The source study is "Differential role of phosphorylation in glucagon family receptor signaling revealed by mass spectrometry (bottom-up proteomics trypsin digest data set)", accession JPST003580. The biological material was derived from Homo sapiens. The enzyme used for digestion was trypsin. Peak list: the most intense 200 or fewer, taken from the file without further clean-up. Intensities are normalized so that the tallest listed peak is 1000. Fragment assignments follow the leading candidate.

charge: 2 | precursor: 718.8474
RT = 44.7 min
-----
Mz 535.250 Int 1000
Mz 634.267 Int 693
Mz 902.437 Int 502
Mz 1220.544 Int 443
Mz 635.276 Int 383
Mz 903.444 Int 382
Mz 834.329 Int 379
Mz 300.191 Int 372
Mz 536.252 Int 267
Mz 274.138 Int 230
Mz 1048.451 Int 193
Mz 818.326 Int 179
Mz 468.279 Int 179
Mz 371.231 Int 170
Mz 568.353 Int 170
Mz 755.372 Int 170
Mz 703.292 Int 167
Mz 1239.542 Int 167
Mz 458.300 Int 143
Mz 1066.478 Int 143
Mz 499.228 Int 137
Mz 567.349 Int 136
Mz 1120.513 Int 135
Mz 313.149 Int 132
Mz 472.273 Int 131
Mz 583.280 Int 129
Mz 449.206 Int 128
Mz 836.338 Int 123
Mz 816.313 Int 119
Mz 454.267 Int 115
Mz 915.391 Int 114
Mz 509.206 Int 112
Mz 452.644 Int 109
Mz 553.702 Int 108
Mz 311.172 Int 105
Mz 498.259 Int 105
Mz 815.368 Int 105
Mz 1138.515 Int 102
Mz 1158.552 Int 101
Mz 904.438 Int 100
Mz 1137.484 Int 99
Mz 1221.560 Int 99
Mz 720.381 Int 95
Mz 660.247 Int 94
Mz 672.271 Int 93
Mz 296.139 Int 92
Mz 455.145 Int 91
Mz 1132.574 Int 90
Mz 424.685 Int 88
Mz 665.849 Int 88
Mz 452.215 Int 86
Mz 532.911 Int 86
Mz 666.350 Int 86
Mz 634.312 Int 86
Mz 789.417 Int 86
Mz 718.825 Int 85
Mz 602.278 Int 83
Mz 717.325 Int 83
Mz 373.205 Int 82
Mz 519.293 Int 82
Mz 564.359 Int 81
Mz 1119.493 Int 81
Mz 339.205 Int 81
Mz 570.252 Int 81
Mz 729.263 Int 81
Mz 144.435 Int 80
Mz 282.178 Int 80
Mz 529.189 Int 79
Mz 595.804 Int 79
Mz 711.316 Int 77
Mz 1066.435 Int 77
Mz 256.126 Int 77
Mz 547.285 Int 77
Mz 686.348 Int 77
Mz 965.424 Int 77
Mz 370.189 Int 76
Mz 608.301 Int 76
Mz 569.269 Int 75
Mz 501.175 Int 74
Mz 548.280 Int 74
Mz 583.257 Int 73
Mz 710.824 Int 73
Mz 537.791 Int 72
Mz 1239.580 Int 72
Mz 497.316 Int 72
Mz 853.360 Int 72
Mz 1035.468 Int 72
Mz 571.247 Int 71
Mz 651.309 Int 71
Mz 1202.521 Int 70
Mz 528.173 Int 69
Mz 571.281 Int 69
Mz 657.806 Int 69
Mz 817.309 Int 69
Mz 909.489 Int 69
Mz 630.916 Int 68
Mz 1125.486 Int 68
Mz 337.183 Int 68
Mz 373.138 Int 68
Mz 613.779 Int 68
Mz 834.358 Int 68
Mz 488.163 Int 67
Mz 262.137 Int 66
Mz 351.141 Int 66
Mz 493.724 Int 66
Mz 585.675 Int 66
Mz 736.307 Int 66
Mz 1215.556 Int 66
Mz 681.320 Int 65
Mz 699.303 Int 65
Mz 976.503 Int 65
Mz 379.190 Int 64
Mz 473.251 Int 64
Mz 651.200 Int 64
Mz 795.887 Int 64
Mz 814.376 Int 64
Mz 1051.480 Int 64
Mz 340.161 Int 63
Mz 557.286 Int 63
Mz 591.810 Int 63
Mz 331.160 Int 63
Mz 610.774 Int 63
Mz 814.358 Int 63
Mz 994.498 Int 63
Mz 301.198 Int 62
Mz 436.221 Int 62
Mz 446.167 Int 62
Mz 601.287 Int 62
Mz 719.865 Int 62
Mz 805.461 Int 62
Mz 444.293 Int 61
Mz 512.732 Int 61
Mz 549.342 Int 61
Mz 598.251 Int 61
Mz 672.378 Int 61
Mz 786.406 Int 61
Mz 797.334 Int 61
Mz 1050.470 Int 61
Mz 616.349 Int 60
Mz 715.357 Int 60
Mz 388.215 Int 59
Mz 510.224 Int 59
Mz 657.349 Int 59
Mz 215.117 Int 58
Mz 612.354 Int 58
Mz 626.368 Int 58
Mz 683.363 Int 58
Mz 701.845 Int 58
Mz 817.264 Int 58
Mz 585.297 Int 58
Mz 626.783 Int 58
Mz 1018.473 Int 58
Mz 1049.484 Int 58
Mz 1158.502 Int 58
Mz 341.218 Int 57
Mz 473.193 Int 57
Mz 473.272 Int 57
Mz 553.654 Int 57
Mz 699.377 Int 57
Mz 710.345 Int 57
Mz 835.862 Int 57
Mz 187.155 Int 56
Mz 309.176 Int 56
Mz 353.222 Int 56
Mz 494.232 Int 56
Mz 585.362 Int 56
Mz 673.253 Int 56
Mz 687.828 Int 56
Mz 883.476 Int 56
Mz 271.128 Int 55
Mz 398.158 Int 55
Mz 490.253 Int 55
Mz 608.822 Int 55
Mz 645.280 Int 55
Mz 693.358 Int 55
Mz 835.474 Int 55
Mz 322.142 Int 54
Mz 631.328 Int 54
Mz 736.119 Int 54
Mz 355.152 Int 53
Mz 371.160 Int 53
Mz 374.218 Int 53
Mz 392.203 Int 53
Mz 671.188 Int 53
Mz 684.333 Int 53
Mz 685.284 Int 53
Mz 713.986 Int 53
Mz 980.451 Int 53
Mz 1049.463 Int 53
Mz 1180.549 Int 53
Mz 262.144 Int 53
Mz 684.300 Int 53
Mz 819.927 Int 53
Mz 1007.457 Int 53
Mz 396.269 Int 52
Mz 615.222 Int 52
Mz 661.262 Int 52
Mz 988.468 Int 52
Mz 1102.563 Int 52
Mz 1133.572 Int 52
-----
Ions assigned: 262.137 -> y_2 | 634.267 -> y_6 | 965.424 -> y_8 | 1066.478 -> y_9 | 1137.484 -> y_10 | 300.191 -> b_3 | 371.231 -> b_4 | 472.273 -> b_5 | 585.362 -> b_6 | 834.329 -> y_7-H2O | 1048.451 -> y_9-H2O | 1119.493 -> y_10-H2O | 1220.544 -> y_11-H2O | 610.774 -> y_11-H2O++ | 282.178 -> b_3-H2O | 353.222 -> b_4-H2O | 454.267 -> b_5-H2O | 567.349 -> b_6-H2O | 710.345 -> precursor-NH3++ | 256.126 -> internal TAT-H2O | 274.138 -> internal TAT | 373.205 -> internal VTAT | 635.276 -> y_6 13C | 1049.463 -> y_9-H2O 13C | 1050.470 -> y_9-H2O 13C2 | 1051.480 -> y_9-H2O 13C3
Assignment: VVTATLW[Dioxidation]GEDADK, possible, 40%
Neutral mass: 1435.680 Da